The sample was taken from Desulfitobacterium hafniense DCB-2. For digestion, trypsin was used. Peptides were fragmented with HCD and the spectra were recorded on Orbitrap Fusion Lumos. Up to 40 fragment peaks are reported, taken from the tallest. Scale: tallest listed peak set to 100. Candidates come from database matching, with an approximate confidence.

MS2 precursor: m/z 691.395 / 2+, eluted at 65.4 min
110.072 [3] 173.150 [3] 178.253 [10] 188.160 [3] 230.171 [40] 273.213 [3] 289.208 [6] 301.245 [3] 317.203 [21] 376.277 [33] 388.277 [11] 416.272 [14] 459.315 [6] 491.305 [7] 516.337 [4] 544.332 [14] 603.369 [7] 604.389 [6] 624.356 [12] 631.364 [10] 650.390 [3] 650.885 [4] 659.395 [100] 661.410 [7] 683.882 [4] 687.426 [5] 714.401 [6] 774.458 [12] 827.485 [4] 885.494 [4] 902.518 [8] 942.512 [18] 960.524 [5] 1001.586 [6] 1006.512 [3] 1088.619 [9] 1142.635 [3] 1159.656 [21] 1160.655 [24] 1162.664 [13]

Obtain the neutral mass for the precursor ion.
1380.775 Da, found by subtracting 1.00728 from the m/z and multiplying the difference by 2.

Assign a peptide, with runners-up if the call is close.
(+229.16)-SVQSM(+15.99)LDK(+229.16)
Confidence in the match: firm, 99%

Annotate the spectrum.
* 376.277 = y1+
* 491.305 = y2+
* 604.389 = y3+
* 317.203 = b1+
* 416.272 = b2+
* 544.332 = b3+
* 631.364 = b4+
* 1006.512 = b7+
* 687.426 = y4-CH4SO+
* 774.458 = y5-CH4SO+
* 902.518 = y6-CH4SO+
* 1001.586 = y7-CH4SO+
* 714.401 = b5-CH4SO+
* 827.485 = b6-CH4SO+
* 942.512 = b7-CH4SO+
* 289.208 = a1+
* 388.277 = a2+
* 516.337 = a3+
* 603.369 = a4+
* 659.395 = precursor-CH4SO++
* 230.171 = cleaved tag

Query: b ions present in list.
b1, b2, b3, b4 and b7.

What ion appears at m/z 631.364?
m/z 631.364 = b4+; the first 4 residues (SVQS), charge 1+.

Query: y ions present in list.
y1, y2 and y3.

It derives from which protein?
Flagellar M-ring protein (Dhaf_4150, B8FTR6), residues 251 to 258.